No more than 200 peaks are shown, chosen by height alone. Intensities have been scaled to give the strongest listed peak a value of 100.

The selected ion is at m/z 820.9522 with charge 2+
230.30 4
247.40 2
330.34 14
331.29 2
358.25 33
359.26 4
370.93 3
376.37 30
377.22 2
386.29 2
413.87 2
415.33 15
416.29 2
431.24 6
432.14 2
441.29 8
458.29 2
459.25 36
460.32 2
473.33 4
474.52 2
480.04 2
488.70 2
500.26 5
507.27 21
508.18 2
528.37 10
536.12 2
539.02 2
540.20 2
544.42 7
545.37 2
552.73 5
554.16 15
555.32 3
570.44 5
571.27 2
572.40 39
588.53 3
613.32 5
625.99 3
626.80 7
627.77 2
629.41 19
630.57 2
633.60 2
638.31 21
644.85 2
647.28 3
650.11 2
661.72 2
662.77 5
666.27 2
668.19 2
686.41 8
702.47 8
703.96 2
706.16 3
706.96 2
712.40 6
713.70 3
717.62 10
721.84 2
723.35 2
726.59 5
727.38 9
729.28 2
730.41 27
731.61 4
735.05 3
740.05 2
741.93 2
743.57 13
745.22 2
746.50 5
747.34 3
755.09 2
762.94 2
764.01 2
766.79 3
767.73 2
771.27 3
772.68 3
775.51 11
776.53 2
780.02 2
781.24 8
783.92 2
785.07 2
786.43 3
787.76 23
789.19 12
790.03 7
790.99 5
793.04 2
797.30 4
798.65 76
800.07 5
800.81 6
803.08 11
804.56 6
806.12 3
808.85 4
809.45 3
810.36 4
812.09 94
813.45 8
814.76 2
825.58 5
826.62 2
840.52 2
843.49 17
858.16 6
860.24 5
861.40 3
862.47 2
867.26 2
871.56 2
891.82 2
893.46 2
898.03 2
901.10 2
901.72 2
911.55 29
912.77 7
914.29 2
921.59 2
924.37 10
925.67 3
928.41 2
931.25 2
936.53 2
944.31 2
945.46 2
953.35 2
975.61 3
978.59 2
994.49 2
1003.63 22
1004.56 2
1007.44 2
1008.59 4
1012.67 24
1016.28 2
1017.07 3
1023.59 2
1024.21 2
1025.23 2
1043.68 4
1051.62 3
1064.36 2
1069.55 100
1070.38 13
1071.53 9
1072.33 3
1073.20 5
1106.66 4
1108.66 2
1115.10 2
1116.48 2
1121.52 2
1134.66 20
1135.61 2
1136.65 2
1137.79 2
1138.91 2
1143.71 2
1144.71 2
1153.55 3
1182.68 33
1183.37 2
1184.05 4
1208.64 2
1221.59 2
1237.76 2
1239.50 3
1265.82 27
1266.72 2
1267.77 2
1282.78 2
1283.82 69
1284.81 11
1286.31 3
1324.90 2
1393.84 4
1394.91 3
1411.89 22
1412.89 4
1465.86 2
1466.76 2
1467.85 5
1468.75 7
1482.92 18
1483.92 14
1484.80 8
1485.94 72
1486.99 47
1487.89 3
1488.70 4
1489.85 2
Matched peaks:
a1+	330.34
b1+	358.25
y1+	376.37
y1+ isotope	377.22
a2+	431.24
b2-H2O+	441.29
b2+	459.25
b2+ isotope	460.32
y2+	507.27
y2+ isotope	508.18
a3+	544.42
b3+	572.40
b4+	629.41
b4+ isotope	630.57
y3+	638.31
b5-H2O+	712.40
b5+	730.41
y4+	798.65
precursor-H2O++	812.09
b6-H2O+	825.58
b6+	843.49
y5+	911.55
b7+	1003.63
b7+ isotope	1004.56
y6+	1012.67
y7-H2O+	1051.62
y7+	1069.55
y7+ isotope	1070.38
b8+	1134.66
b8+ isotope	1135.61
y8+	1182.68
b9+ or y9-H2O+	1265.82
y9+	1283.82
y9+ isotope	1284.81
Matches: {"[TMT6plex]-QTIGTLC[Carbamidomethyl]MMK[TMT6plex]": "99%"}
Monoisotopic mass: 1639.8865 Da
Precursor mass error: +2.0 ppm
Explained intensity: 52%
Bonds covered: 9 of 9
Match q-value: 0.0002
Observed mass: 1639.890 Da
Order taken from the database: none

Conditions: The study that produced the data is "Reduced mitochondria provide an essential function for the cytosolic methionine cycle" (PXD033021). The specimen is from Paratrimastix pyriformis. Conditions of this sample: material: cells; tmt channels: differential centrifugation subcellular fractions (LOPIT). The sample was digested using trypsin. Fragmentation by CID; spectra measured on Orbitrap Fusion. MS2 resolution: low (0.5 m/z tolerance).